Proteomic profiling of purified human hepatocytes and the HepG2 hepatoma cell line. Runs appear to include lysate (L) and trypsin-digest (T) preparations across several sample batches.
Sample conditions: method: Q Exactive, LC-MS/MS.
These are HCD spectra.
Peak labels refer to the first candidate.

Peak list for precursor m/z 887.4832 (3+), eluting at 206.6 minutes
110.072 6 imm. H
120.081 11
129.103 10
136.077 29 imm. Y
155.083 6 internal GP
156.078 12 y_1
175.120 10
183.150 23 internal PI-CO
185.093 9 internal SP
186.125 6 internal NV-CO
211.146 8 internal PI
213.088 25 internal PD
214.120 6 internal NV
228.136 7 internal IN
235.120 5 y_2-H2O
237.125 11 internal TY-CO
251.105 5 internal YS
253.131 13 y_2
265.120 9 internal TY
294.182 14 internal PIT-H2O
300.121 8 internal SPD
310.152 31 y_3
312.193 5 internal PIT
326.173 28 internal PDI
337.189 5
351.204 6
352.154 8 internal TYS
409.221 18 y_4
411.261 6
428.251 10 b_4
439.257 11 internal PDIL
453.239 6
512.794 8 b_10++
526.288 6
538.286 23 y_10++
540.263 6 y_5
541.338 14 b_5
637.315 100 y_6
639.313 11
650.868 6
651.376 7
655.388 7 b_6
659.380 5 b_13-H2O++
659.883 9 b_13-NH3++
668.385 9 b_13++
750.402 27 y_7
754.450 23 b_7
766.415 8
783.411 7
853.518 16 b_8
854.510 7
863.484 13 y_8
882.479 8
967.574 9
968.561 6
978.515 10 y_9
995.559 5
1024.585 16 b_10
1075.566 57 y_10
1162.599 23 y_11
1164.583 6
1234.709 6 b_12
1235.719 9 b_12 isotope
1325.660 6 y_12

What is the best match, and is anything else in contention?
KADIINVVNGPITYSPDILPMVGPH
Match confidence: almost certain, 99%

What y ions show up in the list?
y1, y2, y3, y4, y5, y6, y7, y8, y9, y10, y11 and y12.

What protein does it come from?
Dimethylglycine dehydrogenase, mitochondrial (DMGDH, Q9UI17), residues 361 to 385.

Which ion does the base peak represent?
The peak at m/z 637.315 belongs to y_6, i.e. the last 6 residues (PMVGPH), charge 1+.

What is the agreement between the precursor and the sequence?
theoretical_mz=887.4754; error=+8.8 ppm.